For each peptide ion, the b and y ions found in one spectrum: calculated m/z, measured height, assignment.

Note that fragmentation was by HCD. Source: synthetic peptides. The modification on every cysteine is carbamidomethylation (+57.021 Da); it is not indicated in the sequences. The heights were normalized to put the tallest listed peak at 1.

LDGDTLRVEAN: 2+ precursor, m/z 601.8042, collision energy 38
133.061	0.460 [y(1)]
204.098	0.120 [y(2)]
229.118	0.930 [b(2)]
286.140	0.130 [b(3)]
333.140	0.010 [y(3)]
386.203	0.040 [b(7)++]
401.167	0.070 [b(4)]
502.214	0.060 [b(5)]
588.310	0.220 [y(5)]
701.394	0.270 [y(6)]
771.400	0.400 [b(7)]
802.442	0.670 [y(7)]
870.468	0.040 [b(8)]
917.469	0.150 [y(8)]
974.490	1.000 [y(9)]
999.511	0.220 [b(9)]
1070.548	0.040 [b(10)]
1089.517	0.780 [y(10)]

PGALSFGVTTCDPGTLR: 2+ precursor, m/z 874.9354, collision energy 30
155.081	0.100 [b(2)]
175.119	0.040 [y(1)]
226.119	0.370 [b(3)]
288.203	0.010 [y(2)]
339.203	0.120 [b(4)]
426.235	0.070 [b(5)]
543.325	1.000 [y(5)]
573.303	0.030 [b(6)]
630.325	0.030 [b(7)]
658.352	0.020 [y(6)]
729.393	0.040 [b(8)]
818.383	0.040 [y(7)]
830.441	0.010 [b(9)]
919.430	0.070 [y(8)]
1020.478	0.220 [y(9)]
1119.546	0.060 [y(10)]
1176.568	0.230 [y(11)]
1206.546	0.070 [b(12)]
1323.636	0.130 [y(12)]
1410.668	0.160 [y(13)]
1523.752	0.020 [y(14)]
1651.811	0.010 [y(16)]

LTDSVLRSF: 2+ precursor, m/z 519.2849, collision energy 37
166.086	0.040 [y(1)]
215.139	0.180 [b(2)]
253.118	0.040 [y(2)]
330.166	0.020 [b(3)]
409.219	0.120 [y(3)]
417.198	0.020 [b(4)]
522.303	0.400 [y(4)]
621.372	0.200 [y(5)]
708.404	0.780 [y(6)]
785.452	0.020 [b(7)]
823.431	1.000 [y(7)]
924.479	0.530 [y(8)]

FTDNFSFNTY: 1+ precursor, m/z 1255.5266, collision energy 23
249.123	0.010 [b(2)]
283.129	0.010 [y(2)]
397.172	0.060 [y(3)]
478.193	0.210 [b(4)]
544.240	0.080 [y(4)]
625.262	0.700 [b(5)]
631.272	0.200 [y(5)]
712.294	0.500 [b(6)]
778.341	0.240 [y(6)]
859.362	0.700 [b(7)]
892.384	0.140 [y(7)]
973.405	0.650 [b(8)]
1007.411	0.090 [y(8)]
1074.453	1.000 [b(9)]
1108.458	0.020 [y(9)]

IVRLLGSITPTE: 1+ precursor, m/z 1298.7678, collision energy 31
346.161	1.000 [y(3)]
369.261	0.720 [b(3)]
447.209	0.585 [y(4)]
482.345	0.268 [b(4)]
595.429	0.354 [b(5)]
652.450	0.317 [b(6)]
739.482	0.305 [b(7)]
852.567	0.329 [b(8)]
953.614	0.890 [b(9)]
1151.715	0.610 [b(11)]

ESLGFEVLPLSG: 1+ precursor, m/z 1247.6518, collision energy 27
373.208	0.730 [y(4)]
486.292	0.600 [y(5)]
534.256	0.200 [b(5)]
663.298	0.280 [b(6)]
762.367	1.000 [b(7)]
875.451	0.970 [b(8)]
972.504	0.110 [b(9)]
1085.588	0.120 [b(10)]

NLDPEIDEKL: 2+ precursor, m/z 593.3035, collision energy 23
132.102	0.010 [y(1)]
228.134	0.620 [b(2)]
260.197	0.030 [y(2)]
343.161	0.250 [b(3)]
389.239	0.050 [y(3)]
422.227	0.130 [y(7)++]
479.740	0.050 [y(8)++]
504.266	0.080 [y(4)]
527.756	0.010 [b(9)++]
536.282	0.020 [y(9)++]
569.257	0.010 [b(5)]
617.350	0.030 [y(5)]
682.341	0.020 [b(6)]
746.393	0.020 [y(6)]
797.368	0.020 [b(7)]
843.446	1.000 [y(7)]
926.410	0.040 [b(8)]
958.473	0.770 [y(8)]
1071.557	0.020 [y(9)]

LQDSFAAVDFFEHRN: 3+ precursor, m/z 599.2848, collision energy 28
133.061	0.010 [y(1)]
213.614	0.010 [y(3)++]
242.150	0.370 [b(2)]
289.162	0.060 [y(2)]
351.670	0.020 [y(5)++]
357.177	0.090 [b(3)]
425.204	0.070 [y(6)++]
426.221	0.100 [y(3)]
444.209	0.010 [b(4)]
482.717	0.050 [y(7)++]
532.251	0.060 [y(8)++]
555.263	0.090 [y(4)]
567.770	0.160 [y(9)++]
591.277	0.040 [b(5)]
603.289	0.230 [y(10)++]
662.314	0.010 [b(6)]
676.823	0.120 [y(11)++]
702.332	0.090 [y(5)]
720.339	0.230 [y(12)++]
733.352	0.020 [b(7)]
777.852	1.000 [y(13)++]
832.397	0.020 [b(14)++]
841.882	0.160 [y(14)++]
849.400	0.100 [y(6)]
964.427	0.190 [y(7)]
1063.496	0.100 [y(8)]
1134.533	0.080 [y(9)]
1205.570	0.040 [y(10)]

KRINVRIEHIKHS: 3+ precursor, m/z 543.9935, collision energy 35
106.050	0.150 [y(1)]
243.109	0.550 [y(2)]
285.203	0.030 [b(2)]
371.204	0.040 [y(3)]
384.254	0.060 [b(6)++]
505.317	0.140 [b(8)++]
573.846	0.210 [b(9)++]
630.388	0.190 [b(10)++]
694.436	1.000 [b(11)++]